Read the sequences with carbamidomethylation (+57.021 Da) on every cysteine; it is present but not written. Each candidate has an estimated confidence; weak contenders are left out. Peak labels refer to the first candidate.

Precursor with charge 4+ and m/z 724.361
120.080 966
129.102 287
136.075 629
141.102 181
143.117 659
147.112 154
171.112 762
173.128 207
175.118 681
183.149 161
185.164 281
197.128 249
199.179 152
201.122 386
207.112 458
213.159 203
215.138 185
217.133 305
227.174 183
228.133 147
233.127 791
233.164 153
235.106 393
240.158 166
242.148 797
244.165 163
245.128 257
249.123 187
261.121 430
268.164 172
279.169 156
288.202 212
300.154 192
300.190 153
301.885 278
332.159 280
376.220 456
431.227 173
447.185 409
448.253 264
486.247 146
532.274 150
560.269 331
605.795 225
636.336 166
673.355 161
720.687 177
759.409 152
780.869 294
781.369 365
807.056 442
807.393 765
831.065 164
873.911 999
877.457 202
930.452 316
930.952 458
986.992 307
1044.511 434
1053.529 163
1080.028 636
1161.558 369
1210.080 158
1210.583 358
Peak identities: 175.12 y_1 +R; 759.41 y_6; 486.25 y_8^2 +PD; 636.34 y_11^2 +TAK; 780.87 y_13^2 +CE; 873.91 y_14^2 +W; 930.45 y_15^2 +I; 986.99 y_16^2 +L; 1044.51 y_17^2 +D; 1080.03 y_18^2 +A; 1161.56 y_19^2 +Y; 1210.08 y_20^2 +P; 807.06 y_20^3; 171.11 b_2 +GL; 242.15 b_3 +A; 807.39 b_8; 143.12 a_2; 199.18 internal LI-CO; 207.11 internal AY-CO; 227.17 internal LI; 233.13 internal PY-CO; 235.11 internal AY; 261.12 internal PY; 300.15 internal ADL; 332.16 internal YAP; 447.19 internal PYAD; 560.27 internal PYADL; 673.36 internal PYADLI; 136.08 Imm-Y; 781.37 y_13^2 13C; 930.95 y_15^2 13C; 1210.58 y_20^2 13C
Peptide matches:
1. GLAYAPYADLIWCETAKPDLDEARR (prob. 99%)
Mods: only the fixed ones | Monoisotopic mass: 2893.4069 Da | Share of listed intensity explained: 64% | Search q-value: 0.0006 | Order not shown by the fragments: G1-L2, Y4-A5, C13-E14, T15-K17, P18-D19, L20-R24

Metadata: Enzymatic digestion was performed using trypsin. The data come from Q Exactive HF.